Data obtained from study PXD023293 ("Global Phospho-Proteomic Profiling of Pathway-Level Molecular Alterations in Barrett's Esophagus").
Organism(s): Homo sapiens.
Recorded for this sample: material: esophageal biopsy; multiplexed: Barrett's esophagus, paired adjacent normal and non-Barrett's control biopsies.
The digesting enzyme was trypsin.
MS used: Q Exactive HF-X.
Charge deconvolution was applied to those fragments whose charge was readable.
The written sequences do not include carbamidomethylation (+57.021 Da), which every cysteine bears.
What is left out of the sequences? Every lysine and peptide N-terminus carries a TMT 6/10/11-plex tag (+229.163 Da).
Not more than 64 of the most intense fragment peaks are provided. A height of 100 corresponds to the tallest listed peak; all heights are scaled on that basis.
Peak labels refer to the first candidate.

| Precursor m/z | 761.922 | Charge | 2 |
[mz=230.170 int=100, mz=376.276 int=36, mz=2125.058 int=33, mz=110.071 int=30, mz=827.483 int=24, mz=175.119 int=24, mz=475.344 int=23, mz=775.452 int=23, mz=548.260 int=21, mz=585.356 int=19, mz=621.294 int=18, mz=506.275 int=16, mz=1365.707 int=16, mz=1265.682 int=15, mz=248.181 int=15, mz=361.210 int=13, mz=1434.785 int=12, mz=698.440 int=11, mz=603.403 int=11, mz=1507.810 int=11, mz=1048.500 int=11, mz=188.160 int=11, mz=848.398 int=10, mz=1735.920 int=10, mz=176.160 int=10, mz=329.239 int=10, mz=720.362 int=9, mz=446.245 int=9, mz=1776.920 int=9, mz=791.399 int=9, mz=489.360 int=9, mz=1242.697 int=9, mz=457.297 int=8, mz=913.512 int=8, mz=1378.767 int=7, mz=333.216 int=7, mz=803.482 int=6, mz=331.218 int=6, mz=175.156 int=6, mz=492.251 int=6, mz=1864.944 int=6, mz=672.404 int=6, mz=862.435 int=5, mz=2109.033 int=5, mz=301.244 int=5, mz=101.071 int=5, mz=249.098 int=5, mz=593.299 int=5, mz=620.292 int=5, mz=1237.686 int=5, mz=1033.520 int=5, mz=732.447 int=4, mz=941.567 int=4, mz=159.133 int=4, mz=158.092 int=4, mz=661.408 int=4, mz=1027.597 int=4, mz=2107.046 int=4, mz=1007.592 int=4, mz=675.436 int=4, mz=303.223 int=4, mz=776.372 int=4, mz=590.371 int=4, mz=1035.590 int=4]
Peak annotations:
- y1, 376.276
- y2, 475.344
- y3, 590.371
- y4, 661.408
- y5, 732.447
- y6, 803.482
- b1, 361.210
- b2, 492.251
- b3, 621.294
- b4, 720.362
- b5, 791.399
- b6, 862.435
- b8, 1048.500
- a1, 333.216
- a3, 593.299
- cleaved tag, 230.170
Possible peptides: {"MMEVAAADVK": "99%"}
Mods: only the fixed ones
Chemical formula: C60[13C]8H117N13[15N]2O19S2
Intensity explained: 35%
Backbone bonds with an ion: 9 of 9
Source protein: Cytosolic non-specific dipeptidase (CNDP2, Q96KP4)
Measured neutral mass: 1521.829 Da
Residues the ladder does not order: none